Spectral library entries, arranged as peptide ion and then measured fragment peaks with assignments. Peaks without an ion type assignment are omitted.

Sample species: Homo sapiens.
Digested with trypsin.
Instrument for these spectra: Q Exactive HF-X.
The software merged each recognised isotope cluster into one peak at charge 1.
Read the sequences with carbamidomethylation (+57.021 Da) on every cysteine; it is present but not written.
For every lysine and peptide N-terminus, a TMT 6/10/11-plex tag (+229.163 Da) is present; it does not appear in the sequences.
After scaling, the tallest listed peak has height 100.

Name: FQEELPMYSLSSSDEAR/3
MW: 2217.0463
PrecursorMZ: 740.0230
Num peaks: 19
102.055 11 immonium E
120.081 26 immonium F
136.076 65 immonium Y
175.119 40 y1
230.170 76 tag ion
246.156 19 y2
375.199 19 y3
377.239 11 b1
505.296 9 b2
634.340 26 b3
664.290 16 y6
735.389 19 a4
751.322 42 y7
763.383 100 b4
848.474 13 a5
876.468 82 b5
951.438 27 y9
1104.562 14 b7
1114.503 19 y10
Estimated confidence: near certain

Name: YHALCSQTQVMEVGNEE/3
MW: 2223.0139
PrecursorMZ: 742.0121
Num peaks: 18
101.071 14 immonium Q
102.055 13 immonium E
110.071 32 immonium H
136.076 17 immonium Y
230.170 100 tag ion
259.092 24 y2-H2O
530.293 13 b2
601.329 31 b3
714.414 22 b4
874.445 25 b5
961.477 9 b6
1071.524 18 b7-H2O
1089.533 26 b7
1172.571 63 b8-H2O
1190.585 29 b8
1300.627 29 b9-H2O
1318.641 40 b9
1417.707 23 b10
Estimated confidence: near certain

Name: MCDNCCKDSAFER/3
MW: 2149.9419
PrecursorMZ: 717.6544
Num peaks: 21
120.081 7 immonium F
133.043 4 immonium C(cam)
158.092 5 y1-NH3
175.119 40 y1
230.170 54 tag ion
333.215 5 a1
361.210 7 b1
521.241 3 b2
609.298 28 y5
636.267 13 b3
750.311 3 b4
1515.687 16 y10
1542.656 21 b8
1611.679 4 b9-H2O
1629.692 6 b9
1672.729 8 a10
1700.722 8 b10
1790.740 6 y12
1819.793 5 a11
1847.791 4 b11
2150.945 100 parent
Estimated confidence: near certain